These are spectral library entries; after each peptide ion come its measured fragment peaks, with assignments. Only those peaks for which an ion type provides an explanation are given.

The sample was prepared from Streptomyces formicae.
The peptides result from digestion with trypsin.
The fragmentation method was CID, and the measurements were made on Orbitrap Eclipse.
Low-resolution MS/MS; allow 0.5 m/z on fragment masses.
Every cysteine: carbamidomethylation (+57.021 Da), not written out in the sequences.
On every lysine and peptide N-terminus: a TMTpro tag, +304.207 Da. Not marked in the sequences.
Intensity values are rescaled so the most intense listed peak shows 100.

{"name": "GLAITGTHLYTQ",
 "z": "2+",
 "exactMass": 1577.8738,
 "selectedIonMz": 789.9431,
 "ions": {"519.24": [9, "b8-H2O^2+"], "528.34": [40, "b3-H2O"], "546.38": [4, "b3"], "584.84": [84, "b9^2+"], "659.33": [7, "b4"], "661.27": [5, "y5"], "666.36": [100, "b10^2+"], "707.92": [44, "b11-H2O^2+"], "716.98": [64, "b11^2+"], "744.41": [5, "y6-H2O"], "780.93": [45, "precursor-H2O^2+"], "817.38": [5, "b6"], "918.48": [17, "b7"], "920.43": [6, "y8"], "1033.47": [3, "y9"], "1055.61": [10, "b8"], "1104.52": [3, "y10"], "1168.65": [13, "b9"], "1331.75": [3, "b10"]}}
Est. probability: 99%